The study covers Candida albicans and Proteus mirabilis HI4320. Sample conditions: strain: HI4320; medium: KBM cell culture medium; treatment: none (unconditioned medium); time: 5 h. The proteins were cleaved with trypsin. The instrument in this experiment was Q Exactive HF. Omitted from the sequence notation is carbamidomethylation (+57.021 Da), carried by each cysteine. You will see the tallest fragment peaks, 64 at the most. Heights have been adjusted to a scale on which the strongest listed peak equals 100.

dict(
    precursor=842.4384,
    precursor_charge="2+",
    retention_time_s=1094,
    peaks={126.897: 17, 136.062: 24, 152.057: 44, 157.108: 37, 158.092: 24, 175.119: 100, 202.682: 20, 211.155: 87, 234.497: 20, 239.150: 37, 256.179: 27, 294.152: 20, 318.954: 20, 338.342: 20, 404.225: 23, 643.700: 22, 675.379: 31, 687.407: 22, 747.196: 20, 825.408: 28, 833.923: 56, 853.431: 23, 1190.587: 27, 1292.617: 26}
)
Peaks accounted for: {"175.119": "y1", "404.225": "y4", "675.379": "y7", "1190.587": "y11", "256.179": "b2", "157.108": "y1-H2O", "158.092": "y1-NH3", "239.150": "b2-NH3", "833.923": "precursor-NH3^2+"}
Call: RVHTSYHQAVTATGR - strong, 90%
PTMs: none; Elemental formula: C71H114N26O22; Error: +1.3 ppm; Intensity explained: 47%; Taxon: Proteus mirabilis; Residues the ladder does not order: R1-V2, H3-T4, S5-Q8, A9-T11, A12-G14